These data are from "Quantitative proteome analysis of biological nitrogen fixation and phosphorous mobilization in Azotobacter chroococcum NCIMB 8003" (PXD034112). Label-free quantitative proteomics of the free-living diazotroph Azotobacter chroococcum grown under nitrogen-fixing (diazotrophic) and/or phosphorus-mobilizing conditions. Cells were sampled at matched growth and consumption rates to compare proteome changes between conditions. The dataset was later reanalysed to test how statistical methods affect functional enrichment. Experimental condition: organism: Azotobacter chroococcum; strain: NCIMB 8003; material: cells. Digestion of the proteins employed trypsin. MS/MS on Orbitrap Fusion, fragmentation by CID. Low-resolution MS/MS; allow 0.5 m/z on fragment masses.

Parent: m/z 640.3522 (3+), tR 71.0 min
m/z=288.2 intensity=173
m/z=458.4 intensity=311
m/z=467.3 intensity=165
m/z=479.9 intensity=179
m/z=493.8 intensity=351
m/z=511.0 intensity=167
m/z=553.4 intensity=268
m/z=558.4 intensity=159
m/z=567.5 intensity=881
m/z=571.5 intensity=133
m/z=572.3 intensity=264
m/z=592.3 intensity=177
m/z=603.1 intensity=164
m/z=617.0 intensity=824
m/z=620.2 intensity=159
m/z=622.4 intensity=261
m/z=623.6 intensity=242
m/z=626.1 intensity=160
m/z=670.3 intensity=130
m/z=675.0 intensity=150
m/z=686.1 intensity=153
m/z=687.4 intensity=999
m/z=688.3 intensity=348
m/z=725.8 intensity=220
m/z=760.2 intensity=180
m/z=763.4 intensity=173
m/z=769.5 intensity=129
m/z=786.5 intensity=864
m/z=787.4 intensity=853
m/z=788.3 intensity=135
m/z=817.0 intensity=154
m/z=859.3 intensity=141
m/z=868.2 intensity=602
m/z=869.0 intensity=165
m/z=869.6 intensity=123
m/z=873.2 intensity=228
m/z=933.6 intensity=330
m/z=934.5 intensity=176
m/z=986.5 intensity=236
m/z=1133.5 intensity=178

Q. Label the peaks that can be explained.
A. {"288.2": "y2 +LR", "458.4": "y4 +GL", "572.3": "y5 +N", "687.4": "y6 +D", "786.5": "y7 +V", "933.6": "y8 +F", "467.3": "y8^2", "868.2": "y15^2", "986.5": "b9", "493.8": "b9^2", "1133.5": "b10 +F", "567.5": "b10^2", "617.0": "b11^2 +V", "760.2": "b14^2 +DNG", "873.2": "b16^2 +LL", "769.5": "y7-NH3", "558.4": "b10-H2O^2", "688.3": "y6 13C", "934.5": "y8 13C"}

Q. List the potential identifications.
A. AIGDRLTC(cam)VFVDNGLLR - 99%

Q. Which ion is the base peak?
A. Peak m/z 687.4 -> y6: the last 6 residues (DNGLLR), charge 1+.

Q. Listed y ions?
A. y2, y4, y5, y6, y7, y8 and y15.

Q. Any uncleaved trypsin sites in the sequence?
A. Number missed: 1, directly after R5.